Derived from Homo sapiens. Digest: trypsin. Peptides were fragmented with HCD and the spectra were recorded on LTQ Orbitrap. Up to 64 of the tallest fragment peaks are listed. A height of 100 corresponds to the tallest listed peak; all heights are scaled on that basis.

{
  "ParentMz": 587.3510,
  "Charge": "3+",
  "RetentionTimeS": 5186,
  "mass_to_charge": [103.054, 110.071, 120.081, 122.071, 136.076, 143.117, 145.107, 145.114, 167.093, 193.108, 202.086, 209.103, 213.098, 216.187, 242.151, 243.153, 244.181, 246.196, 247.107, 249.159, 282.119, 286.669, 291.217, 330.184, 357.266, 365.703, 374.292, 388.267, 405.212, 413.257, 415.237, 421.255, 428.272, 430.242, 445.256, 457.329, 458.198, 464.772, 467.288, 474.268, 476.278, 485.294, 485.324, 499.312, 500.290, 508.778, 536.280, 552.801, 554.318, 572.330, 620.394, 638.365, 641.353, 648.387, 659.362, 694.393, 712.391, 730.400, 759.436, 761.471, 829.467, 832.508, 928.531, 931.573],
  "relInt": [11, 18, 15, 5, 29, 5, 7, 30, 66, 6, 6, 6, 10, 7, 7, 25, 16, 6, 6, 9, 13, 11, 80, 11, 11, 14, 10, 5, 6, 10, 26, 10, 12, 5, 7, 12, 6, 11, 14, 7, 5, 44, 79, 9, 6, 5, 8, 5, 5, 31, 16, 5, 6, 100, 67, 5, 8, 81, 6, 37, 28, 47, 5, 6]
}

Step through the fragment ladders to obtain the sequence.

The precursor ion (m/z 587.3510, charge 3+) has a neutral mass of 1759.031 Da.

y series, read from the C-terminus, beginning at water plus a proton (19.018):
y1 291.217: +272.199 = K(+144.10)
y2 485.294: +194.077 = H(+57.02)
y3 572.330: +87.036 = S
y4 659.362: +87.032 = S
y5 730.400: +71.038 = A
y6 829.467: +99.067 = V
y7 928.531: +99.064 = V
From the final y ion to the whole peptide (MH+): 831.51 = an unassigned stretch

Series: b; read from: N-terminus; start: a proton (1.007):
b1 244.181: +243.174 = V with the terminal +144.10
b2 357.266: +113.085 = L/I
b3 485.324: +128.058 = Q
b4 648.387: +163.063 = Y
b5 761.471: +113.084 = L/I
b6 832.508: +71.037 = A
b7 931.573: +99.065 = V

The spectrum is assigned to (itraq4)-VIQYLAVVASSH(cam)K(itraq4), calculated mass 1759.024 Da. These steps cannot tell L from I.

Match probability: 0.90
Explained peaks:
110.071 → imm(H)
136.076 → imm(Y)
242.151 → internal IQ
243.153 → y2²⁺
244.181 → b1
282.119 → internal SH(cam)
286.669 → y3²⁺
291.217 → y1
330.184 → y4²⁺
357.266 → b2
365.703 → y5²⁺
405.212 → internal IQY
415.237 → y6²⁺
457.329 → a3
464.772 → y7²⁺
467.288 → y2-H2O
485.294 → y2
485.324 → b3
500.290 → y8²⁺
554.318 → y3-H2O
572.330 → y3
620.394 → a4
638.365 → y10²⁺
641.353 → y4-H2O
648.387 → b4
659.362 → y4
712.391 → y5-H2O
730.400 → y5
761.471 → b5
829.467 → y6
832.508 → b6
928.531 → y7
931.573 → b7